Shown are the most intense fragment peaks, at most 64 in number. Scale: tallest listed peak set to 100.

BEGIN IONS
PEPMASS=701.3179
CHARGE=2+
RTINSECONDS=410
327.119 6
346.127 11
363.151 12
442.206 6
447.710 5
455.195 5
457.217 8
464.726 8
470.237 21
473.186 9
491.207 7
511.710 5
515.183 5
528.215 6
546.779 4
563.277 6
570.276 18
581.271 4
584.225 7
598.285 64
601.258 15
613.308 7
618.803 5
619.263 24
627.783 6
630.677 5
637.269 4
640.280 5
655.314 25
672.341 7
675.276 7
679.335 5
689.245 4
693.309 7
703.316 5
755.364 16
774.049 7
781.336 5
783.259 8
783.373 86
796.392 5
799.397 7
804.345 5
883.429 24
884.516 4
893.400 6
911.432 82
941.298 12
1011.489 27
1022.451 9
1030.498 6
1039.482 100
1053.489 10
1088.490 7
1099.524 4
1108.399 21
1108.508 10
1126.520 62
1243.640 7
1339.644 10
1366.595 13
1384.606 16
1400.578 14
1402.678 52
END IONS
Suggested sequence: [Acetyl]-AAERGAGQQQSQE [very strong]
PTMs: acetylation on the N-terminus | Chemical formula: C54H88N20O24 | Monoisotopic mass: 1400.6280 Da | Precursor mass error: -4.8 ppm | Intensity explained: 62% | Cleavages seen: 9 of 12 | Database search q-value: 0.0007 | Protein match: Protein phosphatase 1 regulatory subunit 7 (Ppp1r7, Q3UM45) | Residues: 2-14 | Species: Mus musculus | Precursor neutral mass: 1400.621 Da
Ions assigned:
| m/z | ion |
|---|---|
| 1039.482 | b10 |
| 783.373 | b8 |
| 911.432 | b9 |
| 598.285 | b6 |
| 1126.520 | b11 |
| 1011.489 | a10 |
| 655.314 | b7 |
| 619.263 | y5 |
| 883.429 | a9 |
| 470.237 | b4 |
| 601.258 | y5-H2O |
| 363.151 | y3 |
| 346.127 | y3-NH3 |
| 1108.508 | b11-H2O |
| 1022.451 | b10-NH3 |
| 491.207 | y4 |
| 1088.490 | y10 |
| 627.783 | b12^2 |
| 442.206 | int GQQQ |
| 447.710 | b9-NH3^2 |
| 804.345 | y7 |
| 581.271 | b6-NH3 |

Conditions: Source organism: Mus musculus. The peptides went into the measurement without being digested by a protease. Analysis was carried out on timsTOF Pro.